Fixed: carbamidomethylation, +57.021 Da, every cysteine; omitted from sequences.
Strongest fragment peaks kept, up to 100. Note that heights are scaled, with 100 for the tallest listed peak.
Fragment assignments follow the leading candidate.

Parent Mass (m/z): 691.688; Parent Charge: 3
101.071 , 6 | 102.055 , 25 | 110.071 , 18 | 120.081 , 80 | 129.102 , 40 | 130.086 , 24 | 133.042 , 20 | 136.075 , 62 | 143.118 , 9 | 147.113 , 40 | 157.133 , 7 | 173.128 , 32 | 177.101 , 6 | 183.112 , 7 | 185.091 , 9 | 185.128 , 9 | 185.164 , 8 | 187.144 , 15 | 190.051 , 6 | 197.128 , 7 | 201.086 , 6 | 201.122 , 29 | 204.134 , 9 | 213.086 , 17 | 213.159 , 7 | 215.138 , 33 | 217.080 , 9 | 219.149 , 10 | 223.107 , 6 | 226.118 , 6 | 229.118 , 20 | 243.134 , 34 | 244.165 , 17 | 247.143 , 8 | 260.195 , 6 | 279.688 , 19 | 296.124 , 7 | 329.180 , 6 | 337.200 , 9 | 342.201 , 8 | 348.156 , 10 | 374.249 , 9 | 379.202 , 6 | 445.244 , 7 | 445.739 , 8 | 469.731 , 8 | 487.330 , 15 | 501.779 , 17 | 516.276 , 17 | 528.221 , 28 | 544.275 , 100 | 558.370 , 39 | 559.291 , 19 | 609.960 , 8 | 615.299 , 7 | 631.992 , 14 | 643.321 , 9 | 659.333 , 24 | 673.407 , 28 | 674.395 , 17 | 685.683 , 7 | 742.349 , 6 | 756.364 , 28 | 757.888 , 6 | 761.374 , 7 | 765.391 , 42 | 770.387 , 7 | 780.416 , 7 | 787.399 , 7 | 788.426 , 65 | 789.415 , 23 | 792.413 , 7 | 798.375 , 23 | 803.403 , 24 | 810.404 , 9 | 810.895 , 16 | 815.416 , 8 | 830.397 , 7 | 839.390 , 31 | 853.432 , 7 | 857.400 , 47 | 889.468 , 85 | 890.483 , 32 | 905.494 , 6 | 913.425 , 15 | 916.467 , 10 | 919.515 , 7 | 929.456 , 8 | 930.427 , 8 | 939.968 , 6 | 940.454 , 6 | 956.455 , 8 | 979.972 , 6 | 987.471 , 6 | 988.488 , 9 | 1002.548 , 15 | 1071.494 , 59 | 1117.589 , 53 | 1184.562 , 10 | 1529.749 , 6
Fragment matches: 544.275 [b(5)]; 889.468 [y(8)]; 788.426 [y(7)]; 136.075 [imm(Y)]; 1071.494 [b(10)]; 1117.589 [y(10)]; 857.400 [b(8)]; 765.391 [y(14) 2+]; 147.113 [y(1)]; 129.102 [y(1)-H2O]; 558.370 [y(5)]; 215.138 [int LT]; 173.128 [int TV-CO]; 839.390 [b(8)-H2O]; 201.122 [int TV]; 756.364 [b(7)]; 673.407 [y(6)]; 130.086 [y(1)-NH3]; 659.333 [y(18) 3+]; 229.118 [int DL]; 559.291 [y(10) 2+]; 279.688 [y(5) 2+]; 501.779 [y(9) 2+]; 213.086 [int PD]; 516.276 [a(5)]; 1002.548 [y(9)]; 187.144 [int LT-CO]; 487.330 [y(4)]; 348.156 [int PSY]; 1184.562 [b(11)]; 337.200 [y(6) 2+]; 374.249 [y(3)]; 185.091 [int PS]; 185.128 [int AL]; 988.488 [y(18) 2+]; 217.080 [int DT]; 956.455 [b(9)]; 157.133 [int AL-CO]; 445.244 [y(8) 2+]; 685.683 [parent-H2O 3+]; 197.128 [int VP]; 183.112 [int TV-H2O]; 979.972 [y(18)-NH3 2+]; 1529.749 [y(14)]; 939.968 [y(17) 2+]; 177.101 [b(2)-H2O]
Candidate peptides:
1. PPSYVPDTVDLTDDALARK	almost certain
Formula: C91H145N23O32
Theoretical neutral mass: 2072.0426 Da
Bonds covered: 14 of 18
From protein: 4'-phosphopantetheine phosphatase (PANK4, Q9NVE7)
Protein positions: 428-446
Protein's organism: Homo sapiens
Measured neutral mass: 2072.042 Da

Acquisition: The sample originates from Homo sapiens. Experimental condition: material: colorectal tissue, microdissected cells (FFPE); clinical group: normal mucosa. MS2 fragmentation method: HCD.